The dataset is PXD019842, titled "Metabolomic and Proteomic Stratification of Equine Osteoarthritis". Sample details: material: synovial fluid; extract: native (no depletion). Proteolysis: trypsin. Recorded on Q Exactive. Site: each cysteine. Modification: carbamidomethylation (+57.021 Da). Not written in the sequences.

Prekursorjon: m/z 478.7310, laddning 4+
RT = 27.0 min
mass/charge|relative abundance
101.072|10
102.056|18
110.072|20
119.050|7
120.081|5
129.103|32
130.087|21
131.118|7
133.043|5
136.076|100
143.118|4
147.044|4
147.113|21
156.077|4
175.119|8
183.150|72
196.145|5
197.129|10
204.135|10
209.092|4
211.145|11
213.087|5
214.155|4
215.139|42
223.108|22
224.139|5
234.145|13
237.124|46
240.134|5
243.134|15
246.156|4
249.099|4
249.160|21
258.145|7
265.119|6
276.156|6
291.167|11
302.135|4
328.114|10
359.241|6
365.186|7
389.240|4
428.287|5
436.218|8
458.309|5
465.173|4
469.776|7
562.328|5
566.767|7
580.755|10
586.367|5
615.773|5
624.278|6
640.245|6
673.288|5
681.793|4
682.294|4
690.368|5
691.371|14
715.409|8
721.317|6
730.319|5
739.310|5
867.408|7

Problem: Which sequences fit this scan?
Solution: IEPIPDN(deam)HQKVCDMSK - good

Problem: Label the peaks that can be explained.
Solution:
* 147.113 = y1
* 234.145 = y2
* 365.186 = y3
* 640.245 = y5
* 739.310 = y6
* 867.408 = y7
* 566.767 = y9 2+
* 624.278 = y10 2+
* 681.793 = y11 2+
* 730.319 = y12 2+
* 243.134 = b2
* 129.103 = y1-H2O
* 130.087 = y1-NH3
* 721.317 = y12-H2O 2+
* 215.139 = a2
* 328.114 = internal PDN(deam)
* 465.173 = internal PDN(deam)H
* 101.072 = immonium Q
* 102.056 = immonium E
* 110.072 = immonium H
* 133.043 = immonium C(cam)
* 682.294 = y11 2+ isotope

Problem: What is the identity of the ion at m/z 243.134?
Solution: m/z 243.134 represents b2, namely the first 2 residues (IE), charge 1+.